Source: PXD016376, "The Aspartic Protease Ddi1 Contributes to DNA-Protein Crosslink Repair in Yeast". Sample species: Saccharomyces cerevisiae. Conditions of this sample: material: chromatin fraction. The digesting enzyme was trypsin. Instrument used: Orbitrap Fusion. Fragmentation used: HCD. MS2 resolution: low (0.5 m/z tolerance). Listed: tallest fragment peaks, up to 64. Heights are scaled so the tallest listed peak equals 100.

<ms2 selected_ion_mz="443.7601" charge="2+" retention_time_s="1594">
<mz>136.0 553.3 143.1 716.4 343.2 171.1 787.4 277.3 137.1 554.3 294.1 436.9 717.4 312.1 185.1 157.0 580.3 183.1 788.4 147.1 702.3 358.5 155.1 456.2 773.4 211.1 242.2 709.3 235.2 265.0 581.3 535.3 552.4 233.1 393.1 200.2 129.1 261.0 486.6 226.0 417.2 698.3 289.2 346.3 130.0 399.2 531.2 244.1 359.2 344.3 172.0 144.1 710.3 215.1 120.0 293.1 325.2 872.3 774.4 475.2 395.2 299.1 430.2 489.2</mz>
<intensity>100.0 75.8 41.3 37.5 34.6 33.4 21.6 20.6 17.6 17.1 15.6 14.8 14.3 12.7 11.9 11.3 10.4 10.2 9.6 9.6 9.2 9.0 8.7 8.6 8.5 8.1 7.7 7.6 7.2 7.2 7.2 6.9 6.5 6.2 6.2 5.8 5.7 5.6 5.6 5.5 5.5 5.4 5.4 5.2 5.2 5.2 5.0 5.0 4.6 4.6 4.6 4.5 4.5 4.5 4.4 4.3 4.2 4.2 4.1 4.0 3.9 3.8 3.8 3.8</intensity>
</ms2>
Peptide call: VAYPITSK(+8), probability 99%
Precursor mass error: +0.6 ppm
Share of listed intensity explained: 58%
Backbone bonds with an ion: 7 of 7
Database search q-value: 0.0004
Protein match: Endoplasmic reticulum chaperone BiP (KAR2, P16474)
Neutral mass: 885.506 Da
Stretches of unproven order: none
Explained peaks:
ion	m/z
y1	155.1
y2	242.2
y3	343.2
y4	456.2
y5	553.3
y5++	277.3
y6	716.4
y7	787.4
b2	171.1
y3-H2O	325.2
y5-H2O	535.3
y6-H2O	698.3
a2	143.1
imm Y	136.0
y5 isotope	554.3
y6 isotope	717.4
y7 isotope	788.4